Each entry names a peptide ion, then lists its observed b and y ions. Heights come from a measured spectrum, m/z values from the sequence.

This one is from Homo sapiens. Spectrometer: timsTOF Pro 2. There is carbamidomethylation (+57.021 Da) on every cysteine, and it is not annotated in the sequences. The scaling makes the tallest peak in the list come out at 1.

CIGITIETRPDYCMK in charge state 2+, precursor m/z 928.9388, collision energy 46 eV
274.12;0.95 <b2>
331.14;1.00 <b3>
444.23;0.60 <b4>
601.25;0.32 <y4>
969.43;0.36 <y7>
1044.55;0.32 <b9>
1070.48;0.51 <y8>
1199.52;0.37 <y9>
1256.63;0.45 <b11>
1312.60;0.32 <y10>
1413.65;0.45 <y11>

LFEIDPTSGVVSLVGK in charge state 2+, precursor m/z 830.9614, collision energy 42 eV
261.16;0.46 <b2>
390.20;0.69 <b3>
416.29;0.83 <y4>
503.29;0.80 <b4>
503.32;0.47 <y5>
602.39;0.58 <y6>
618.31;0.67 <b5>
701.46;0.65 <y7>
758.48;1.00 <y8>
946.56;0.20 <y10>
1043.61;0.74 <y11>
1059.54;0.74 <b10>
1158.60;0.38 <b11>
1158.64;0.59 <y12>
1271.72;0.33 <y13>
1400.76;0.46 <y14>

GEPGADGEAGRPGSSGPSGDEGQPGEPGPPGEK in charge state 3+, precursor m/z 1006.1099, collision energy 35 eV
527.28;0.44 <y5>
681.36;0.69 <y7>
810.40;0.47 <y8>
841.33;0.61 <b10>
846.38;1.00 <y18^2>
964.47;0.43 <y10>
1092.53;0.34 <y11>

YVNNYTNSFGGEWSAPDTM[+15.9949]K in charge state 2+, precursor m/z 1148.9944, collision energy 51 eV
395.20;0.22 <y3>
607.28;0.44 <y5>
654.29;0.60 <b5>
678.31;1.00 <y6>
765.34;0.64 <y7>
956.41;0.42 <b8>
1080.47;0.56 <y9>
1194.51;0.20 <y11>
1428.61;0.55 <y13>

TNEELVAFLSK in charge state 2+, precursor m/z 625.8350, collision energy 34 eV
494.30;0.50 <y4>
565.33;0.32 <y5>
664.40;0.36 <y6>
777.49;1.00 <y7>
1035.57;0.38 <y9>

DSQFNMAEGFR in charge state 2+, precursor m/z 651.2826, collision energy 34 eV
478.19;1.00 <b4>
508.25;0.57 <y4>
579.29;0.44 <y5>
592.24;0.66 <b5>
710.33;0.62 <y6>
824.37;0.76 <y7>
971.44;0.65 <y8>
1099.50;0.87 <y9>

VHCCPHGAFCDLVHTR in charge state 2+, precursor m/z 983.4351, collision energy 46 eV
397.17;1.00 <b3>
512.29;0.67 <y4>
557.20;0.27 <b4>
625.38;0.81 <y5>
919.37;0.42 <b8>
1175.56;0.65 <y10>
1409.67;0.26 <y12>

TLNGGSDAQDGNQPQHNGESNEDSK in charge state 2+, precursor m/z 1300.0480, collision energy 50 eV
592.26;0.28 <y5>
645.28;1.00 <b7>
959.41;0.43 <b10>
979.40;0.72 <y9>
1116.46;0.64 <y10>
1244.51;0.70 <y11>
1258.53;0.61 <b13>
1341.57;0.56 <y12>
1483.64;0.60 <b15>

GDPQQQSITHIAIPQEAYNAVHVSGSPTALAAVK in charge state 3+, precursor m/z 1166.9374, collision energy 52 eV
317.22;0.78 <y3>
501.34;0.92 <y5>
603.30;0.75 <b11^2>
619.35;0.44 <y13^2>
654.28;0.68 <b6>
668.88;1.00 <y14^2>
770.48;0.50 <y8>
857.51;0.46 <y9>
1001.56;0.54 <y11>
1055.55;0.61 <y21^2>
1092.51;0.87 <b10>
1112.09;0.56 <y22^2>
1147.61;0.31 <y23^2>
1237.69;0.55 <y13>
1249.62;0.62 <b23^2>
1276.63;0.31 <b12>
1389.71;0.55 <b13>

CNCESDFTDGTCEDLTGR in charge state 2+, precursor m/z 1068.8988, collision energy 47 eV
333.19;0.87 <y3>
435.11;0.63 <b3>
446.27;0.34 <y4>
561.30;0.28 <y5>
564.15;0.83 <b4>
651.19;0.89 <b5>
690.34;0.90 <y6>
766.21;0.53 <b6>
850.37;0.82 <y7>
913.28;0.62 <b7>
951.42;0.89 <y8>
1008.44;0.42 <y9>
1014.33;0.58 <b8>
1123.47;0.53 <y10>
1129.36;0.56 <b9>
1186.38;0.71 <b10>
1224.52;0.69 <y11>
1371.58;1.00 <y12>
1486.61;0.56 <y13>
1573.64;0.64 <y14>

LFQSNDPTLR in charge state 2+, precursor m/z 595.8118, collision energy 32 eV
261.16;0.26 <b2>
288.20;0.34 <y2>
389.22;0.34 <b3>
389.25;0.28 <y3>
476.25;0.27 <b4>
486.30;1.00 <y4>
590.29;0.18 <b5>
601.33;0.85 <y5>
705.32;0.12 <b6>
715.37;0.51 <y6>
802.37;0.14 <b7>
802.41;0.70 <y7>
930.46;0.73 <y8>
1077.53;0.38 <y9>

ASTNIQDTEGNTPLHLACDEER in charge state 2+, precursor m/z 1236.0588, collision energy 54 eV
304.16;0.56 <y2>
374.17;1.00 <b4>
548.23;0.96 <y4>
708.26;0.37 <y5>
730.34;0.51 <b7>
779.30;0.39 <y6>
831.38;0.27 <b8>
892.38;0.13 <y7>
960.43;0.25 <b9>
1029.44;0.61 <y8>
1131.49;0.84 <b11>
1232.54;0.25 <b12>
1511.69;0.34 <y13>